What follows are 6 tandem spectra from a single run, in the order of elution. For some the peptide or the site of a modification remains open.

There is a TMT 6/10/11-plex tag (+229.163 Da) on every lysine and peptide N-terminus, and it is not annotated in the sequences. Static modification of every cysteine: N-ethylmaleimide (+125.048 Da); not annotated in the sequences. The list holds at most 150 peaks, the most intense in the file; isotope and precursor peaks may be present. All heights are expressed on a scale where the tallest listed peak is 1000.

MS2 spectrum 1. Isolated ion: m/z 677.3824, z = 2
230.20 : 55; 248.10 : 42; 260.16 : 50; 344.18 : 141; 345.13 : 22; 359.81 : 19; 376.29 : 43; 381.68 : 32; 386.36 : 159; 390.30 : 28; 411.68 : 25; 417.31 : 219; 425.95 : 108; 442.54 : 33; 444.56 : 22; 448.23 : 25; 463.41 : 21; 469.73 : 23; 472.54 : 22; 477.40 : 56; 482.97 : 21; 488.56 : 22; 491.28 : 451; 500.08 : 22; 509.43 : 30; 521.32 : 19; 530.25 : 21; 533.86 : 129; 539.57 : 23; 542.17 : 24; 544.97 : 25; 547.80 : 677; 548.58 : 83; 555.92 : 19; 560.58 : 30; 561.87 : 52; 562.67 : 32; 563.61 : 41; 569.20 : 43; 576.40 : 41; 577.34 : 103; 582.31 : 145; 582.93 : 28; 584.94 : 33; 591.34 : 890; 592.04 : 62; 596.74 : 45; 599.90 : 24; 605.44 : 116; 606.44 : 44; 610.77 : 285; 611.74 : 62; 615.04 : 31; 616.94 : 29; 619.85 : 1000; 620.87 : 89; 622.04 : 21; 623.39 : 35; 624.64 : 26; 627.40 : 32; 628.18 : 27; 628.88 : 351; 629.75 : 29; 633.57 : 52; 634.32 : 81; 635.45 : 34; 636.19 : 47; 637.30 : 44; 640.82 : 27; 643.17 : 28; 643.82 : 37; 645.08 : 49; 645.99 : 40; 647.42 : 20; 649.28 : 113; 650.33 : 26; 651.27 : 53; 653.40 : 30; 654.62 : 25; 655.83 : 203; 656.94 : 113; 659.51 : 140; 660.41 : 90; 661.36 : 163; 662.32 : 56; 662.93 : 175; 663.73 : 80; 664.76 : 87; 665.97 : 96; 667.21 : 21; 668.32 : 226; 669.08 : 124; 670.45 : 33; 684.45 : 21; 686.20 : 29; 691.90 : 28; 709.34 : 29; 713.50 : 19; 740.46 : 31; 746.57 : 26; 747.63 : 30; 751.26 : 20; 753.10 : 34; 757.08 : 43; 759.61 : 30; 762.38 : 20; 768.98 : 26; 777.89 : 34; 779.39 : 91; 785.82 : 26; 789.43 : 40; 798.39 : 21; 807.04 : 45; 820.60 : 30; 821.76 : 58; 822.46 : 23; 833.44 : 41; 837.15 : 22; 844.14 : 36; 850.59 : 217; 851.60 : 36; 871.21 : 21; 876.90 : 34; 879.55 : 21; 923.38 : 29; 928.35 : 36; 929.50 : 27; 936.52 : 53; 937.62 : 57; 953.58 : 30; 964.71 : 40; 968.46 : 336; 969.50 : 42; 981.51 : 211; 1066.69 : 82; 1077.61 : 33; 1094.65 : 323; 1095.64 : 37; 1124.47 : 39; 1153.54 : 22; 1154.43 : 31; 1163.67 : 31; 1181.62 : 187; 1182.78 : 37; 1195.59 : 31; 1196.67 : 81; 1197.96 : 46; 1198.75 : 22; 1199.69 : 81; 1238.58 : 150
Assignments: 260.16 [y3 +SGP], 968.46 [y10], 386.36 [b1 +R], 779.39 [b5], 850.59 [b6 +A], 425.95 [b6(2+)], 981.51 [b7 +M], 491.28 [b7(2+)], 1094.65 [b8 +L], 547.80 [b8(2+)], 1181.62 [b9 +S], 591.34 [b9(2+)], 1238.58 [b10 +G], 619.85 [b10(2+)], 634.32 [b4-17], 762.38 [b5-17], 833.44 [b6-17], 1077.61 [b8-17], 1163.67 [b9-18], 623.39 [a4], 668.32 [parent-18(2+)], 635.45 [b4-17 13C], 851.60 [b6 13C], 969.50 [y10 13C], 1095.64 [b8 13C], 1182.78 [b9 13C]
Match: RPPAQAMLSGP (0.90)
Calculated mass: 1352.7437 Da
Cleavages seen: 7 of 10
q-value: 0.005
Source protein: Thromboxane A2 receptor (Tbxa2r, P30987)
Protein positions: 331-341

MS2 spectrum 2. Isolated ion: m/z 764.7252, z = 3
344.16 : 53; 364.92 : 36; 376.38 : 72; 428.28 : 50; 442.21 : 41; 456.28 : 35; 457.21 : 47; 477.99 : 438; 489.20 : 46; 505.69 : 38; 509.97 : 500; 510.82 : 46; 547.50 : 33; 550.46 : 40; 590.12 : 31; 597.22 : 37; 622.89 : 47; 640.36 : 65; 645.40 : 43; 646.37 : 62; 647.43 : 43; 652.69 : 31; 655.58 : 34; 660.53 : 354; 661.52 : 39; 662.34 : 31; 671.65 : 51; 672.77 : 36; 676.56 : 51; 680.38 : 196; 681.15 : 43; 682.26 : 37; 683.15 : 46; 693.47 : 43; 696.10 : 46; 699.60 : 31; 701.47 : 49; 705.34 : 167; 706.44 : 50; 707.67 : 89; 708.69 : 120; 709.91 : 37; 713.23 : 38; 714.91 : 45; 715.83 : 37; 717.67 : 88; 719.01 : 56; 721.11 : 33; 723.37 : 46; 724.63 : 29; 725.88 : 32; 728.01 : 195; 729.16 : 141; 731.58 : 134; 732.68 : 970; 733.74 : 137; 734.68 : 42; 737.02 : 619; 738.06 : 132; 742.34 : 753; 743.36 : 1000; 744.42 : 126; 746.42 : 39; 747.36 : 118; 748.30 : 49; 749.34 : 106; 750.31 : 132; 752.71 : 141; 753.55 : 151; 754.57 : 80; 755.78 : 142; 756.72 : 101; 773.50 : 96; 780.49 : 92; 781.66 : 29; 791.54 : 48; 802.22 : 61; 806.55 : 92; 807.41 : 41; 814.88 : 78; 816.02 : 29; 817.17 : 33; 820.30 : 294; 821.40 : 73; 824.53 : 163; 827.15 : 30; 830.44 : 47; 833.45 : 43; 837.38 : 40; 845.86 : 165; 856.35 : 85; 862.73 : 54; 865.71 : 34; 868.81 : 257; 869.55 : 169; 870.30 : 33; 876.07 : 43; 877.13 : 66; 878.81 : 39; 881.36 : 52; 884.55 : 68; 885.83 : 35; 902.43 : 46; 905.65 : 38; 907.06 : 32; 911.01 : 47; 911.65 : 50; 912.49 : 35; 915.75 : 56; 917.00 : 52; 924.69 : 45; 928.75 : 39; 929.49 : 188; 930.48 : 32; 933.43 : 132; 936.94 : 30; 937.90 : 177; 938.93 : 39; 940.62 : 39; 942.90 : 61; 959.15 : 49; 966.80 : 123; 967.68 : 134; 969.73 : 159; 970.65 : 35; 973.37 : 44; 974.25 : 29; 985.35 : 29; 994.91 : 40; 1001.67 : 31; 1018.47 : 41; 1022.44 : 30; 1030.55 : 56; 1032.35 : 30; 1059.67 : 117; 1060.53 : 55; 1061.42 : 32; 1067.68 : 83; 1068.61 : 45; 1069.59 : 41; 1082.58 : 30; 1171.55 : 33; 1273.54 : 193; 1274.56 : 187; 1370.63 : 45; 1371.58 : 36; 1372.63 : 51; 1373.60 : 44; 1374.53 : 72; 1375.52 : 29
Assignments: 646.37 [y5], 820.30 [y7 +SS], 933.43 [y8 +L], 830.44 [b5], 929.49 [b6 +V], 1030.55 [b7 +T], 680.38 [b10(2+) +SNQ], 737.02 [b11(2+) +L], 780.49 [b12(2+) +S], 937.90 [b15(2+) +SDL], 1059.67 [b17(2+) +NE], 728.01 [b11-18(2+)], 821.40 [y7 13C], 930.48 [b6 13C]
Match: TQEELVTSNQLSSDLNER (0.90)
Calculated mass: 2291.1444 Da
Cleavages seen: 9 of 17
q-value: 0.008
Source protein: Golgin subfamily A member 1 (Golga1, Q9CW79)
Protein positions: 212-229

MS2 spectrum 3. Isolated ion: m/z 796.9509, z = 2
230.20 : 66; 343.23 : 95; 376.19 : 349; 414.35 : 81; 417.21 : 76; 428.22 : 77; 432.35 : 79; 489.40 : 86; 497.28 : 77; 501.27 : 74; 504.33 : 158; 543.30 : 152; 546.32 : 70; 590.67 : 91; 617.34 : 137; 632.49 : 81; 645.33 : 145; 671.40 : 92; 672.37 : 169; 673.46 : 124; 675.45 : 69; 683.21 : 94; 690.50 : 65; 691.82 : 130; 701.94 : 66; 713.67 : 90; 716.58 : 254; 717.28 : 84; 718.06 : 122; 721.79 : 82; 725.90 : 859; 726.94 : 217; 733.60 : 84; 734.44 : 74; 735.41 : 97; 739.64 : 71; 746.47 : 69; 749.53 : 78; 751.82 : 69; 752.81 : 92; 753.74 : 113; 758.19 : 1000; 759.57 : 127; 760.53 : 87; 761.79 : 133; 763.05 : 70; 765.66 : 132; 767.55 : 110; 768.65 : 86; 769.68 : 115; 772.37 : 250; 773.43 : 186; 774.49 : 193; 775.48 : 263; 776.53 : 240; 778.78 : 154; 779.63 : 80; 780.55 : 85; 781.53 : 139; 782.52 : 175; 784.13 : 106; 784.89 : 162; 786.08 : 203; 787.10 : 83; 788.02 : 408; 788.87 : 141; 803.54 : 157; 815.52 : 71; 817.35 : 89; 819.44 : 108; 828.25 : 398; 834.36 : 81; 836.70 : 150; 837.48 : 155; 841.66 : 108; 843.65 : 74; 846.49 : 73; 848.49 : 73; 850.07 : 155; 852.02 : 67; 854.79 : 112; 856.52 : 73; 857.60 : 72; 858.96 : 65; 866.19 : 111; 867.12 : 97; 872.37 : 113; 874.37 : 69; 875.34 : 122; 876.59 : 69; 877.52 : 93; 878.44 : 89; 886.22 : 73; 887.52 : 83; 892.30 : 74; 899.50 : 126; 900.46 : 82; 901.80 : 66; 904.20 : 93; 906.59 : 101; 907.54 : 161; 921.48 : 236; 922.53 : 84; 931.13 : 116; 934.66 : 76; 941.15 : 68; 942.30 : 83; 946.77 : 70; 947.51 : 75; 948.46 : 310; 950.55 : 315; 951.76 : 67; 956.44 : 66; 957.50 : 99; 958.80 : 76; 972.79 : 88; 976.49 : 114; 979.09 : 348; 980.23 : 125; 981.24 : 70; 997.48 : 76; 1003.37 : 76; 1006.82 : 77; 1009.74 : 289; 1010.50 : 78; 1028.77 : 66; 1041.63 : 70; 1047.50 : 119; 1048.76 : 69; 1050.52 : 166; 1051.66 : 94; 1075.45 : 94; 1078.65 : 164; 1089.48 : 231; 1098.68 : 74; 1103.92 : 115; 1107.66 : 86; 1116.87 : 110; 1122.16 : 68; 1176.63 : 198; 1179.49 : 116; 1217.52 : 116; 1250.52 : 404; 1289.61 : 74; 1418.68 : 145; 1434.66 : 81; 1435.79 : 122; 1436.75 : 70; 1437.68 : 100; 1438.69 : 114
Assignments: 376.19 [y1 +K], 489.40 [y2 +L], 546.32 [y3 +G], 774.49 [y5 +MP], 1050.52 [y7 +FE], 1107.66 [y8 +G], 543.30 [b3 +QQG], 690.50 [b4 +F], 819.44 [b5 +E], 950.55 [b6 +M], 1047.50 [b7 +P], 1217.52 [b9 +GL], 672.37 [b4-18], 788.02 [parent-18(2+)], 1051.66 [y7 13C]
Match: QQGFEMPGLK (0.70) / none of these (0.30)

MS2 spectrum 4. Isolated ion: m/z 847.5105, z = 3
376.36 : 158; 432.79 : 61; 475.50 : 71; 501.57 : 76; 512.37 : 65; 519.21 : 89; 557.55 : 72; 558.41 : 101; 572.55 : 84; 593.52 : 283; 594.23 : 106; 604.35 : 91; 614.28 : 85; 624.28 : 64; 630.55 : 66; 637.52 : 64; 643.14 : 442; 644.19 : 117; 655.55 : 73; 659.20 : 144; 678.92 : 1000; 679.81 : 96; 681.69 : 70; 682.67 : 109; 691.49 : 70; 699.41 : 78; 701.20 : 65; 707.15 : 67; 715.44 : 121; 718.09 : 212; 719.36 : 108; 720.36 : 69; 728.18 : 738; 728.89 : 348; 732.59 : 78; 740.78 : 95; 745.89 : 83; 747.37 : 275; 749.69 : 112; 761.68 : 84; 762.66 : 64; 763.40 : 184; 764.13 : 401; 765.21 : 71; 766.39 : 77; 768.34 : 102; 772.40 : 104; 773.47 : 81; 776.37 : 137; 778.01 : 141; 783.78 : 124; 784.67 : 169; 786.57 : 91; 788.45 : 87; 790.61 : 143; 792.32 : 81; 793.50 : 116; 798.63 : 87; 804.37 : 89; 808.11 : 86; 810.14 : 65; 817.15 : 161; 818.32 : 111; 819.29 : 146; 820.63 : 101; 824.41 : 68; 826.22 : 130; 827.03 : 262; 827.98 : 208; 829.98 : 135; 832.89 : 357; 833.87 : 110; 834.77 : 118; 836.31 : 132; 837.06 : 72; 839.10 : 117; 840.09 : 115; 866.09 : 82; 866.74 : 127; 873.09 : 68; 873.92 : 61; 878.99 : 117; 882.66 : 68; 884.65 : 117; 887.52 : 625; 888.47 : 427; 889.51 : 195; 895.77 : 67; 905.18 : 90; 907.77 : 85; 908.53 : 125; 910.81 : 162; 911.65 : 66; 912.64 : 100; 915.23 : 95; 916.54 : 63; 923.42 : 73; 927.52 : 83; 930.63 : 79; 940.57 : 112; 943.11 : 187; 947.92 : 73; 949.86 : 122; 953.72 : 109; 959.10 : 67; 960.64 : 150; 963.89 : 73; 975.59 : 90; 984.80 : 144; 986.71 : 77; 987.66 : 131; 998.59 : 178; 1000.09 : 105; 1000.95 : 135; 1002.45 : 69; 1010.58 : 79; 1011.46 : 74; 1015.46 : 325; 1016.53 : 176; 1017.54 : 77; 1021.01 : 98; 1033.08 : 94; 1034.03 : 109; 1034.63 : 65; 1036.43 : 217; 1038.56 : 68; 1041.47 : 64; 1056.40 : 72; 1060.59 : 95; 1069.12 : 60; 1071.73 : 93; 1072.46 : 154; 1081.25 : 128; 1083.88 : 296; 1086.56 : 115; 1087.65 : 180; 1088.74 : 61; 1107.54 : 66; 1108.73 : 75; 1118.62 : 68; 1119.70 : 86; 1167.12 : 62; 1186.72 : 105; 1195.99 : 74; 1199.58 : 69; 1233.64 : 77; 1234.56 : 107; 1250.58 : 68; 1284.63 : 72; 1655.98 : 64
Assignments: 376.36 [y1 +K], 475.50 [y2 +V], 790.61 [y5 +TDV], 887.52 [y6 +P], 1015.46 [y7 +Q], 1086.56 [y8 +A], 834.77 [y15(2+)], 930.63 [b8], 1284.63 [b12], 643.14 [b12(2+)], 728.18 [b14(2+) +AV], 763.40 [b15(2+) +A], 593.52 [b11(2+) or y9(2+)], 772.40 [b6 or y5-18], 998.59 [y7-17 or y19-18(2+)], 888.47 [y6 13C], 1016.53 [y7 13C]
Match: LLAGSTTGALAVAVAQPTDVVK (0.90)
Calculated mass: 2539.4991 Da
Cleavages seen: 9 of 21
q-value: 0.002
Source protein: Dicarboxylate carrier UCP2 (Ucp2, P70406)
Protein positions: 120-141

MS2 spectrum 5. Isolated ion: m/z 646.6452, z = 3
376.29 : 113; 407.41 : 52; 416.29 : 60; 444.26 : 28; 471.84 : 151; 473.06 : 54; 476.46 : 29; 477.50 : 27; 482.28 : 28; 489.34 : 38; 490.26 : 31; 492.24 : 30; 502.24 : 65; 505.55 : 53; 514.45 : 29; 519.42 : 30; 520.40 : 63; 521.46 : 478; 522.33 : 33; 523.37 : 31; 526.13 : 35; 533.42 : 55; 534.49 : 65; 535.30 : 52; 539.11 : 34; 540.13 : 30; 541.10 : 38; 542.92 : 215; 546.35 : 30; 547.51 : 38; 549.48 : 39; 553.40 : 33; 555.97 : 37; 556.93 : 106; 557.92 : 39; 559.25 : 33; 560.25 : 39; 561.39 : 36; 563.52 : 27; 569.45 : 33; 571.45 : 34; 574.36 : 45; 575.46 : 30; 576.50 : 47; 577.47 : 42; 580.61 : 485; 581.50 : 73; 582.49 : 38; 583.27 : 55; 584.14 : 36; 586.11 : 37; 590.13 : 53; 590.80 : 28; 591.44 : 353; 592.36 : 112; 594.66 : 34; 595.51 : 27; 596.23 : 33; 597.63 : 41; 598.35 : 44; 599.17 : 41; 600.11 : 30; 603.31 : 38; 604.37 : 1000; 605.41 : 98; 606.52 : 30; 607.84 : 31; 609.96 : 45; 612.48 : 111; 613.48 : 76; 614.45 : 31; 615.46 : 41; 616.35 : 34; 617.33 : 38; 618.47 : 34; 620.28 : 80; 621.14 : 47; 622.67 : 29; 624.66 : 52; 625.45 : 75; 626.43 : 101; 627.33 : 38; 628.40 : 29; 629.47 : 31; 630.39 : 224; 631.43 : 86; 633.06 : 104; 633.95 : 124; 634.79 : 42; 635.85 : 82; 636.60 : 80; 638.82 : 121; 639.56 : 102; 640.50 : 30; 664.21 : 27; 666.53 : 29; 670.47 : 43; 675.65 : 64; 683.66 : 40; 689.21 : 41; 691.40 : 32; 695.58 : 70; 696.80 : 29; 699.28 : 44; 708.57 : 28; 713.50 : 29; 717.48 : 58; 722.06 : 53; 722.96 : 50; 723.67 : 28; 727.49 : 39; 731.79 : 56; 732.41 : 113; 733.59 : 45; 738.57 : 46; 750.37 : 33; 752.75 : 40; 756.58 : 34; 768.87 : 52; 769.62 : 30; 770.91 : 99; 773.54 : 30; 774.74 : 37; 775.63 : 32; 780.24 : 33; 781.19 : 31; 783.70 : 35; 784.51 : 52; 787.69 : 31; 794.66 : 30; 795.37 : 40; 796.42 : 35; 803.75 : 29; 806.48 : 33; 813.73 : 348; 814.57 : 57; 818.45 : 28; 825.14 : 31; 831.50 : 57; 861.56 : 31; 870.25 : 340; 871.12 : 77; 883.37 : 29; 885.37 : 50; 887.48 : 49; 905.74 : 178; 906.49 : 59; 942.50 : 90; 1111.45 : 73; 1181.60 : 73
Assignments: none
Match: unknown

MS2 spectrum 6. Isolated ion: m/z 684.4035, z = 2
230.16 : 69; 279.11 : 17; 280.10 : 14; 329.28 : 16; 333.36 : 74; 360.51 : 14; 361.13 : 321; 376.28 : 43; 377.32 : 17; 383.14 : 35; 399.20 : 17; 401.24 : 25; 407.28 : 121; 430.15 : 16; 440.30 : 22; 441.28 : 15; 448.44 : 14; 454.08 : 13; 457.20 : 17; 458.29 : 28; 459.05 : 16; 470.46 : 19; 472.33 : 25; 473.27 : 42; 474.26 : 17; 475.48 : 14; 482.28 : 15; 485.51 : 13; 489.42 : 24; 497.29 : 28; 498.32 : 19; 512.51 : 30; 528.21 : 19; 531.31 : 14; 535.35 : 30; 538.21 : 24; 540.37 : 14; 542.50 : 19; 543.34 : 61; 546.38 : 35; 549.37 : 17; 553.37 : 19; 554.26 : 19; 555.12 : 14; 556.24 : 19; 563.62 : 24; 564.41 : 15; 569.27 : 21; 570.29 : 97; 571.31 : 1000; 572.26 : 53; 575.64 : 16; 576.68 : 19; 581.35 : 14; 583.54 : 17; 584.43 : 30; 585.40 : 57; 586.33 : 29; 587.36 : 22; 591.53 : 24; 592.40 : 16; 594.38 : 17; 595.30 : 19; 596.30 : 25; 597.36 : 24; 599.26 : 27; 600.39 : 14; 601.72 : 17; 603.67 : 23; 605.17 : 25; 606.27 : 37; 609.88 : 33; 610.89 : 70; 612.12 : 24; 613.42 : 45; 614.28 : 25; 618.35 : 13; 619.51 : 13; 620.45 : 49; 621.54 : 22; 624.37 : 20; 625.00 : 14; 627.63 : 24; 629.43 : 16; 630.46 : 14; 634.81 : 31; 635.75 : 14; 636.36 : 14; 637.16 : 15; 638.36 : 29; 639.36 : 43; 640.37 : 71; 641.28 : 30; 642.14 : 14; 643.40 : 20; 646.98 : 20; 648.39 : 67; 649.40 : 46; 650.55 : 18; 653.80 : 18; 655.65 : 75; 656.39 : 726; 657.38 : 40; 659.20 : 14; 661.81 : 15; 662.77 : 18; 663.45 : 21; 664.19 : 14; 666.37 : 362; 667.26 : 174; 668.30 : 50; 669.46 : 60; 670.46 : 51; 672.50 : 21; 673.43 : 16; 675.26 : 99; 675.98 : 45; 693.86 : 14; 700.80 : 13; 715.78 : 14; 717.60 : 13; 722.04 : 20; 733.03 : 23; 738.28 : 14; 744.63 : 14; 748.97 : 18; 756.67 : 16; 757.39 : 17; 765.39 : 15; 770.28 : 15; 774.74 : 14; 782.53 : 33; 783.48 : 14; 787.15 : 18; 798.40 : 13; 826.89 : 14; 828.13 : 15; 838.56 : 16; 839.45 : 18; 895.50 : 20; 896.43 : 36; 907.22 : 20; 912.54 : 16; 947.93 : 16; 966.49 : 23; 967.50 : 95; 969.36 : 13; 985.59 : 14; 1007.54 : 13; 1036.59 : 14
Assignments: none
Match: unknown

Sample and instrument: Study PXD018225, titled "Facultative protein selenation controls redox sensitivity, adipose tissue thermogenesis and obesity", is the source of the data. Sample source (organism): Mus musculus. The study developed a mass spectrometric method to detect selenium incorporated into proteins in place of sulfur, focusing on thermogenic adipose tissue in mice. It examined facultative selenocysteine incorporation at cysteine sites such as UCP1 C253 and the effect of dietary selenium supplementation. The peptides come from proteins digested with trypsin. MS instrument: LTQ Orbitrap Velos | fragmentation: CID. Fragment m/z values are accurate only to about 0.5.